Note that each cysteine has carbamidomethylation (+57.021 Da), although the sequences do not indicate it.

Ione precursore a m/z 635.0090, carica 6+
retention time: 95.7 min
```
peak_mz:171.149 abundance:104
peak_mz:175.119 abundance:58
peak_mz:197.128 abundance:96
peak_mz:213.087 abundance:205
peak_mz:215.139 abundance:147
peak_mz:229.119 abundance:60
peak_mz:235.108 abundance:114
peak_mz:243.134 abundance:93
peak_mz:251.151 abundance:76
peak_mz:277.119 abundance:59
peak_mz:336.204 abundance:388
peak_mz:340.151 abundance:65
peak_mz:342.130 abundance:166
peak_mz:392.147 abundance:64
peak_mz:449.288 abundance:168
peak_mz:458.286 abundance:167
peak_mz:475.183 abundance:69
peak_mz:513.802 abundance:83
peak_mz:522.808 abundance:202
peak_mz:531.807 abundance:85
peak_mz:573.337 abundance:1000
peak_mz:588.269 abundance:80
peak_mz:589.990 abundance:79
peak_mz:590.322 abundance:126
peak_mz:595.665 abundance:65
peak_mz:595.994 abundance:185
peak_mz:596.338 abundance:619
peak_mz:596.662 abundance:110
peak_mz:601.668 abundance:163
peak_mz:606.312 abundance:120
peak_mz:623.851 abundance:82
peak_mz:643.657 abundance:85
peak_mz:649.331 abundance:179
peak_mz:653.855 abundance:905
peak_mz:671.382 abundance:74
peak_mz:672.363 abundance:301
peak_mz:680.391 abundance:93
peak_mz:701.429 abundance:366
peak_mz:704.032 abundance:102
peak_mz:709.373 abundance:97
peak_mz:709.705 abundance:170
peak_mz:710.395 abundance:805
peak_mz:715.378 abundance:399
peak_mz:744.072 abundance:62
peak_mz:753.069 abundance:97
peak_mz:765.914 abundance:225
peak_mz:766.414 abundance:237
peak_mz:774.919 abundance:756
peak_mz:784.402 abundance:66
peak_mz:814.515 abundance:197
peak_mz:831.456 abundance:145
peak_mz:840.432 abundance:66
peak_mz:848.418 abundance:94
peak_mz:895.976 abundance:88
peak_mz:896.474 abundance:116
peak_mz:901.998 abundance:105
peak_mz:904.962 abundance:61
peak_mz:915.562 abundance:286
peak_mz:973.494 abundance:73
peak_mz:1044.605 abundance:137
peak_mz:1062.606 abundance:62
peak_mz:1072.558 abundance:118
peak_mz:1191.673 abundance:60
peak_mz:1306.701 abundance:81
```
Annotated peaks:
mz,ion
171.149,a2
175.119,y1
197.128,int(TL-18)
213.087,int(PD)
215.139,int(TL)
229.119,int(ID)
243.134,int(EI)
251.151,int(HI)
277.119,int(FE)
336.204,b3
342.130,int(PDE)
392.147,int(DFE)
449.288,b4
458.286,y8^2+
513.802,y9-18^2+
522.808,y9^2+
531.807,b9^2+
573.337,y5
596.338,y10^2+
601.668,b16^3+
623.851,b11^2+
653.855,y11^2+
671.382,b12-18^2+
672.363,b18^3+
680.391,b12^2+
701.429,y6
710.395,y12^2+
715.378,b19^3+
753.069,b20^3+
765.914,y13-18^2+
766.414,y13-18^2+ isotope
774.919,y13^2+
814.515,y7
831.456,y14^2+
895.976,y15^2+
896.474,y15^2+ isotope
901.998,b16^2+
915.562,y8
1044.605,y9
1062.606,b9
1072.558,b19^2+
1191.673,y10
1306.701,y11
Call: VVHIIQSREPSLKNSNPDEIEIDFETLKPSTLR (near certain)
Modifications: none; Chemical formula: C167H274N46O55; Calculated monoisotopic mass: 3804.0058 Da; Mass error: +1.2 ppm; Matched intensity: 82%; Backbone bonds with an ion: 18 of 32; Protein: Bromodomain-containing protein 4 (BRD4, O60885); Residues: 633-665; Observed mass: 3804.010 Da; Stretches of unproven order: V1-H3, I5-E9, P10-S11, K13-N16, P17-D18, P29-L32

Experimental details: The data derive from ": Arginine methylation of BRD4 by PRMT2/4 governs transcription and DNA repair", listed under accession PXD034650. Species of origin: Homo sapiens. Conditions of this sample: strain: HEK293T; material: Myc-BRD4 immunoprecipitate gel band; genotype: overexpression of Myc-BRD4. Enzymatic digestion was performed using trypsin. Data were collected with HCD fragmentation on Orbitrap Fusion Lumos.